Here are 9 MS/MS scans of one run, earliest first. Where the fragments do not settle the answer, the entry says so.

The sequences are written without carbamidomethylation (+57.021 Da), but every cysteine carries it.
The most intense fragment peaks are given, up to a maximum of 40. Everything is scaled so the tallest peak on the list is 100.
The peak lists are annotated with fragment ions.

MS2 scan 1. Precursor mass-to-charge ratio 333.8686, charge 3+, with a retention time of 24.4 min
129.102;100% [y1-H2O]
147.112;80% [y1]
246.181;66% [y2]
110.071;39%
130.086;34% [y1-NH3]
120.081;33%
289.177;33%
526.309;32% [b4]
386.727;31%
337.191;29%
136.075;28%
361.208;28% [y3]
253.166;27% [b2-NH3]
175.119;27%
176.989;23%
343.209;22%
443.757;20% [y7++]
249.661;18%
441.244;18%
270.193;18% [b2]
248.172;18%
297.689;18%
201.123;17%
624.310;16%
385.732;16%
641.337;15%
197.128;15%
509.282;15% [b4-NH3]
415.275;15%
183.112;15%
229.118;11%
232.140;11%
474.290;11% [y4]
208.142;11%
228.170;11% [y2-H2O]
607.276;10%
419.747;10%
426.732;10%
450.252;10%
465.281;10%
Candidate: LRQQIDVK - high
Theoretical neutral mass: 998.5873 Da

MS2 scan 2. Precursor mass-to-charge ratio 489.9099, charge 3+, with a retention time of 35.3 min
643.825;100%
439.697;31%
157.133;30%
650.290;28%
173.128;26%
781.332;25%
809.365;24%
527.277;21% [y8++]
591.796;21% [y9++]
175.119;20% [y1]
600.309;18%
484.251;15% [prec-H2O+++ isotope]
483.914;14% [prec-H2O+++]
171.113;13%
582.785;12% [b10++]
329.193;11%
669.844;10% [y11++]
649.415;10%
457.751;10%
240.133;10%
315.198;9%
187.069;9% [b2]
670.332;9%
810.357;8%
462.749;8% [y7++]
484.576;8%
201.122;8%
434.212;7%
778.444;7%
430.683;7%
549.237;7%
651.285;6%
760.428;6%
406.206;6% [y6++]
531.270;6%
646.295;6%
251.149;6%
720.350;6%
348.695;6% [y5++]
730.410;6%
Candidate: EGVEEIDRHVER - high
Theoretical neutral mass: 1466.7114 Da

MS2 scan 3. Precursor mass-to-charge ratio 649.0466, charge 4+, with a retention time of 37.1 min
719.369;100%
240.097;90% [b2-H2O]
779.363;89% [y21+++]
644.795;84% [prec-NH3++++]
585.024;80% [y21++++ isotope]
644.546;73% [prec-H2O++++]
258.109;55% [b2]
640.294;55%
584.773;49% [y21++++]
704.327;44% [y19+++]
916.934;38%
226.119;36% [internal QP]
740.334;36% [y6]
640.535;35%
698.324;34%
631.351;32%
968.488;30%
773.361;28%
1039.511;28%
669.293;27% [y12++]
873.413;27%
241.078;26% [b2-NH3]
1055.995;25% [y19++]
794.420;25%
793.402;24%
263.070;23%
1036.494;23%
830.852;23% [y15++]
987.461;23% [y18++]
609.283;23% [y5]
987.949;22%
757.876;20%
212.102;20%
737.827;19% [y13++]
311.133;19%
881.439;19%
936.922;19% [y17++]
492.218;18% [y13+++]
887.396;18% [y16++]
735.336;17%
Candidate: EQPQHTVIADHSQSASHMETTMK - fairly high
Theoretical neutral mass: 2592.1697 Da

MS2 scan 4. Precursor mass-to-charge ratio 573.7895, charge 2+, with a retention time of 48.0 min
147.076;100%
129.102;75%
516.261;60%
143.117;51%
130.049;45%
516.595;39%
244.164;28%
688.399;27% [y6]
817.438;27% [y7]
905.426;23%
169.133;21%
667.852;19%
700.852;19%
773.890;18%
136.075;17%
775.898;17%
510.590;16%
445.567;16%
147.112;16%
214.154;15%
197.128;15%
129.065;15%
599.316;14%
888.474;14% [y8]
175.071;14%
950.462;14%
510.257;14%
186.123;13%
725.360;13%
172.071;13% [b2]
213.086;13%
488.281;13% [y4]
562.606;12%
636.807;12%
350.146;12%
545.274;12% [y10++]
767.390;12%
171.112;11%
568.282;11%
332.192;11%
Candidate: GNSAESIEAIR - fairly high
Theoretical neutral mass: 1145.5677 Da

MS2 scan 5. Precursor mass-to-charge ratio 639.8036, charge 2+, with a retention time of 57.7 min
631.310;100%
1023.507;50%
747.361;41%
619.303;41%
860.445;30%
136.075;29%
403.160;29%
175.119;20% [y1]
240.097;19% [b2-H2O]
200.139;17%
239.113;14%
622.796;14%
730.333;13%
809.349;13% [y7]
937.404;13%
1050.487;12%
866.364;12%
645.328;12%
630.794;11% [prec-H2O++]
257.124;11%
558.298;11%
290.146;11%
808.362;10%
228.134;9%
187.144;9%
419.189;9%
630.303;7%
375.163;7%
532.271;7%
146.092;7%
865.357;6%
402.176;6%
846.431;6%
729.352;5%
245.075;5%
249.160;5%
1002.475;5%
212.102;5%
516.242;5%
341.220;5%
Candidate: QELVASM[Oxidation]EEAR - low; alternatively EFDELSPSAQR - very low
Another sequence also explains some of the peaks.

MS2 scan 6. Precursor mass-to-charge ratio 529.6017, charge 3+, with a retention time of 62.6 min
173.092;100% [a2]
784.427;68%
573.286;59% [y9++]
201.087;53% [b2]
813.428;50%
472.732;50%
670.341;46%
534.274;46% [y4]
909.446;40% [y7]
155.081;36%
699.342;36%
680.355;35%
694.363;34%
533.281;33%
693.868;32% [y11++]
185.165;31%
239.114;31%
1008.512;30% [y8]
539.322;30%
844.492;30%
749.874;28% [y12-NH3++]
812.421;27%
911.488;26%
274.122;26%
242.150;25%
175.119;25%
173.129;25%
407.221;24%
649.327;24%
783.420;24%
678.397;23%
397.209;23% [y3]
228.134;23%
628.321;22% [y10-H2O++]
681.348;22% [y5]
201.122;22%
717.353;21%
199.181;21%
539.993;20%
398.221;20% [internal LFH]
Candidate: AELQHVDLFHYSK - high
Theoretical neutral mass: 1585.7889 Da

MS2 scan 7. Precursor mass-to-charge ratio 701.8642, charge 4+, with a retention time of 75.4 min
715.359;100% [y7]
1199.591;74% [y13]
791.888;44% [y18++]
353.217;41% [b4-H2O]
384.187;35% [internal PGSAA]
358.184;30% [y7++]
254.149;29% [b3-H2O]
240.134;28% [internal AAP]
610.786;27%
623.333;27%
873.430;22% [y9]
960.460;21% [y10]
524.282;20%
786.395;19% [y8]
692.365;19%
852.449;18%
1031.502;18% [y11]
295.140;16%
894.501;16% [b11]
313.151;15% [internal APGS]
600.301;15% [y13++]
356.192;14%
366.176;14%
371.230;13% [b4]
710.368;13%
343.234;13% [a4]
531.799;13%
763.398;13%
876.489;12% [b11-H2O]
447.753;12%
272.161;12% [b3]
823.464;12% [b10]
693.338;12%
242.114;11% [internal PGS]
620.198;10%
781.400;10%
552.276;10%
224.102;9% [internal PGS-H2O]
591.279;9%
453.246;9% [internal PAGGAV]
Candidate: LASVPAGGAVAVSAAPGSAAPAASSAPAAAEEK - fairly high
Theoretical neutral mass: 2803.4352 Da

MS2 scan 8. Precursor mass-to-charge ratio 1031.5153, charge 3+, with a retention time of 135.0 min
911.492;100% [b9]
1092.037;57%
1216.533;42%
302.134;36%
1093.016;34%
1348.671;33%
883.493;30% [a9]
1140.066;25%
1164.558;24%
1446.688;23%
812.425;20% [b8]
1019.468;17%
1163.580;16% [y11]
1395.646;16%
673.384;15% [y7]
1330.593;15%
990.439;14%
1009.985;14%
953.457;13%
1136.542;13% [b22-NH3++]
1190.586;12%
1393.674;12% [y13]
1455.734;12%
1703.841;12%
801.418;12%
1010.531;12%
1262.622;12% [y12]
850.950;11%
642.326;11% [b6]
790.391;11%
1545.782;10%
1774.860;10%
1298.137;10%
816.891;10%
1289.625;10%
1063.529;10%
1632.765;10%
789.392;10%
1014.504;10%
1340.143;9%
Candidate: GLRGEEVAVPPGFSGFVMVTEEMGEGLIGK - low

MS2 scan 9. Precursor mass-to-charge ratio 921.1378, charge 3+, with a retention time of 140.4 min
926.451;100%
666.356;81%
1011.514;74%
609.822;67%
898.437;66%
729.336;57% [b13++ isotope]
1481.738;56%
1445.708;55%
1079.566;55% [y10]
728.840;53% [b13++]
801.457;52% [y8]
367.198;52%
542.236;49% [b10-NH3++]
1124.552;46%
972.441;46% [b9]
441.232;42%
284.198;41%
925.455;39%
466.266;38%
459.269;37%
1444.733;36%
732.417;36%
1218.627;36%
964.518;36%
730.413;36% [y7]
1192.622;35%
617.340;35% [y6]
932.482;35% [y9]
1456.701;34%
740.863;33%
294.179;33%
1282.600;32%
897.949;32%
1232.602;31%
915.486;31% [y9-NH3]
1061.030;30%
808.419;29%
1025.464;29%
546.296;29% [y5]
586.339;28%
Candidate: HGGTVDEYLQDQLIIFMALANGISR - fairly high
Theoretical neutral mass: 2760.3905 Da

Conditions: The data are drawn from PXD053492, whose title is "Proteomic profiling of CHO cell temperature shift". The biological material was derived from Cricetulus griseus. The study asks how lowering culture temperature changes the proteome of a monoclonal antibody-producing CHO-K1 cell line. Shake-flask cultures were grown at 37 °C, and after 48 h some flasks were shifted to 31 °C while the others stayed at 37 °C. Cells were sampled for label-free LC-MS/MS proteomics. Sample conditions: strain: CHO-K1 (monoclonal antibody producing); material: cells; medium: SFM-II; treatment: 37 °C (no shift). Proteolysis: trypsin. The measurements used Orbitrap Eclipse as the mass spectrometer and HCD for fragmentation.